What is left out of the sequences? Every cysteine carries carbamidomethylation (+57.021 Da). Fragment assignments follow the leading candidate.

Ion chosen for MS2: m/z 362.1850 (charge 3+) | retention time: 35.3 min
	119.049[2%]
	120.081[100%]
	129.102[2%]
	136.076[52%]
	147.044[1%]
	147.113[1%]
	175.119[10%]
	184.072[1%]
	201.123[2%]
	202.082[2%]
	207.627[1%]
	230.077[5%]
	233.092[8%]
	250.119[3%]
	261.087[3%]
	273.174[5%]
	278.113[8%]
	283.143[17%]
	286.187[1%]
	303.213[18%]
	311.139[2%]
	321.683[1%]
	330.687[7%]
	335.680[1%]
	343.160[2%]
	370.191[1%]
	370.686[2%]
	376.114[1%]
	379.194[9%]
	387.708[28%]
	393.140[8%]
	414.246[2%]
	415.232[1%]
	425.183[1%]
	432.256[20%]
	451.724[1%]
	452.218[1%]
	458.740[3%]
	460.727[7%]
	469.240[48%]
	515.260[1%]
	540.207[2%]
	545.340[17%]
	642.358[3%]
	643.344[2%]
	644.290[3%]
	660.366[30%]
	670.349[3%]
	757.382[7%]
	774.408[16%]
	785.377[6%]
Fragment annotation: 175.119 = y1 | 303.213 = y2 | 432.256 = y3 | 545.340 = y4 | 273.174 = y4²⁺ | 660.366 = y5 | 330.687 = y5²⁺ | 774.408 = y6 | 387.708 = y6²⁺ | 469.240 = y7²⁺ | 311.139 = b2 | 425.183 = b3 | 540.207 = b4 | 286.187 = y2-NH3 | 414.246 = y3-H2O | 415.232 = y3-NH3 | 207.627 = y3-H2O²⁺ | 642.358 = y5-H2O | 643.344 = y5-NH3 | 321.683 = y5-H2O²⁺ | 757.382 = y6-NH3 | 379.194 = y6-NH3²⁺ | 460.727 = y7-NH3²⁺ | 283.143 = a2 | 202.082 = int ND-CO | 230.077 = int ND | 250.119 = int YN-CO | 278.113 = int YN | 343.160 = int NDI | 393.140 = int YND | 120.081 = imm(F) | 136.076 = imm(Y)
Peptide: FYNDIEKR
ID confidence: near certain, 99%
Also possible: nothing close
Modified residues: none; Formula: C49H73N13O15; Bonds covered: 7 of 7; Species: Homo sapiens; Observed mass: 1083.533 Da; Residues whose order the peaks leave open: none

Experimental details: This sample is of Homo sapiens origin. Fragmentation by HCD.